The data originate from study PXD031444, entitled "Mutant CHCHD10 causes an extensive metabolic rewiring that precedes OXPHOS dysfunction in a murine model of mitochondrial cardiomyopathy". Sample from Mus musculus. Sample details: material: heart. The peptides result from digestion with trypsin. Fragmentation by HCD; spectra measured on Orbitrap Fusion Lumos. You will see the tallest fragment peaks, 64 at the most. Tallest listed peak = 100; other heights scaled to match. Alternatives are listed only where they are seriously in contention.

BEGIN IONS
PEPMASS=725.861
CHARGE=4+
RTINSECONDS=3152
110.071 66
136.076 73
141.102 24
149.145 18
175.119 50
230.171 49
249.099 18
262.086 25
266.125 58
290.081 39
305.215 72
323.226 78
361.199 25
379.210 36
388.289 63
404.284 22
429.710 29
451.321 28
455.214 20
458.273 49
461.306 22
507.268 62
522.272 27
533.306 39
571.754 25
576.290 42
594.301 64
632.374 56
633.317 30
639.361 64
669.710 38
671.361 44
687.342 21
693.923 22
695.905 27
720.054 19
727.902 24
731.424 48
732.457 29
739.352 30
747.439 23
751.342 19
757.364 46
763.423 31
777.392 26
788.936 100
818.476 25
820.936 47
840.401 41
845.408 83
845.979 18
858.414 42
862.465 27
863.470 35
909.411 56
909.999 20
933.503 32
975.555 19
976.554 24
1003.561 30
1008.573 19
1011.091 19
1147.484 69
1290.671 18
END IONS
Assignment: HQIQSYTC[+57.0215]EIDALK[+304.2071]GTNDSLM[+15.9949]R
Estimated confidence: 99%
Runners-up: none in contention
Mods: carbamidomethylation on C8, a TMTpro tag on K14 and oxidation on M21
Elemental formula: C115[13C]7H199N33[15N]2O42S2
Explained intensity: 64%
Cleavages seen: 15 of 21
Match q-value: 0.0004
Organism: Mus musculus
Fragment matches:
110.07 immonium H
136.08 immonium Y
175.12 y1
249.10 b2-NH3
262.09 TC[+57.0215] internal
266.13 b2
290.08 C[+57.0215]E internal
305.22 intact tag
361.20 b3-H2O
379.21 b3
429.71 b7^2
455.21 y8^2
458.27 y4-CH4SO
507.27 b4
522.27 y4
576.29 b5-H2O
594.30 b5
639.36 y9-CH4SO^2
671.36 y9^2
687.34 y6-CH4SO
695.91 y10-CH4SO^2
727.90 y10^2
731.42 y11-CH4SO^2
732.46 DALK[+304.2071] internal
739.35 b6-H2O
751.34 y6
757.36 b6
763.42 y11^2
788.94 y12-CH4SO^2
820.94 y12^2
840.40 b7-H2O
845.41 y8-CH4SO
858.41 b7
909.41 y8
1147.48 b9